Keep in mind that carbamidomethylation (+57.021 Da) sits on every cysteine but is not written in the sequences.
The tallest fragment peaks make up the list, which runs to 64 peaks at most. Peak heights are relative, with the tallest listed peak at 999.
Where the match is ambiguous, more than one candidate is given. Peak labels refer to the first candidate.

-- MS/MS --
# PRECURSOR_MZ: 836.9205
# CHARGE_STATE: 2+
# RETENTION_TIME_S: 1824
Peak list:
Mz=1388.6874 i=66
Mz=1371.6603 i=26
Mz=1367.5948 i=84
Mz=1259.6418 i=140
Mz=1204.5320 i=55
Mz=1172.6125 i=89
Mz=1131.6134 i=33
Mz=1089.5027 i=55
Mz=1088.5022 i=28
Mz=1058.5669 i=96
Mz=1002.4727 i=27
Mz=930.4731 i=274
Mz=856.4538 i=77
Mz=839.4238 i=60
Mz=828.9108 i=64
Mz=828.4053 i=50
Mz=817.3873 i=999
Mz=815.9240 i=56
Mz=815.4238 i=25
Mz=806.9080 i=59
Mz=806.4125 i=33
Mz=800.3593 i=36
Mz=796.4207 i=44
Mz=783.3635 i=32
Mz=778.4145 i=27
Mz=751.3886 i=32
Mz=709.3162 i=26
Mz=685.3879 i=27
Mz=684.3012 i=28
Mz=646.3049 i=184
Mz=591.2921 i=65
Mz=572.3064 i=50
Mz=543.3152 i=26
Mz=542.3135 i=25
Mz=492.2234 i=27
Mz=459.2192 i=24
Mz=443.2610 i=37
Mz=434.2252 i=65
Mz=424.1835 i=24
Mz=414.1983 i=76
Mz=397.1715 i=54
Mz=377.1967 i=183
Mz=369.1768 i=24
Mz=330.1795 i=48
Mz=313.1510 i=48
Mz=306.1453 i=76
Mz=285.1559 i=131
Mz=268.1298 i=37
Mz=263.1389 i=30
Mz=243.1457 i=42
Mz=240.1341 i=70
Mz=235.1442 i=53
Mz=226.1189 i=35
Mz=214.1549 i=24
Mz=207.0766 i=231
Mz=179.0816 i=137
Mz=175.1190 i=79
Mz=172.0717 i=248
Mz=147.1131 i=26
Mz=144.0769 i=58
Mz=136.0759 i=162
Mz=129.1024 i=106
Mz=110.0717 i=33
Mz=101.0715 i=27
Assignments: {"y1": 175.1190, "y3": 377.1967, "y4": 492.2234, "y5": 591.2921, "y7": 817.3873, "y8": 930.4731, "y9": 1058.5669, "y10": 1172.6125, "y11": 1259.6418, "y12": 1388.6874, "y13++": 751.3886, "b1": 172.0717, "b2": 285.1559, "b3": 414.1983, "b7": 856.4538, "y7-NH3": 800.3593, "y12-NH3": 1371.6603, "b2-NH3": 268.1298, "b3-NH3": 397.1715, "b7-NH3": 839.4238, "a1": 144.0769, "precursor-NH3++": 828.4053, "internal NK": 243.1457, "internal SNK": 330.1795, "internal SNKI": 443.2610, "internal ESNK": 459.2192, "imm. Q": 101.0715, "precursor-NH3++ M+1": 828.9108}
First choice: (+43.01)-QLESNKIPEVDMAR
Certainty: strong
Modified residues: carbamylation on the N-terminus | Molecular formula: C69H117N21O25S | Calculated mass: 1671.8250 Da | Precursor mass error: +0.9 ppm | Explained intensity: 60% | Backbone bonds with an ion: 11 of 13 | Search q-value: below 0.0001 | From protein: Prosaposin (Psap, Q61207) | Protein positions: 152-165 | Organism: Mus musculus | Neutral mass: 1671.826 Da

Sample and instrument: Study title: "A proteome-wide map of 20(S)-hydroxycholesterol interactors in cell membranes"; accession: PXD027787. The biological source of the sample is Mus musculus. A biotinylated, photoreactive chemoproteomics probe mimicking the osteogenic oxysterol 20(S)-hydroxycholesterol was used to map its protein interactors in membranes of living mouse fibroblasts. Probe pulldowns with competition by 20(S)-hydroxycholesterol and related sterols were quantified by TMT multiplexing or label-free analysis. Sample details: strain: NIH3T3; material: cell lysate; extract: biotinylated 20(S)-hydroxycholesterol probe pulldown. Enzymatic digestion was performed using trypsin. Fragmentation: HCD.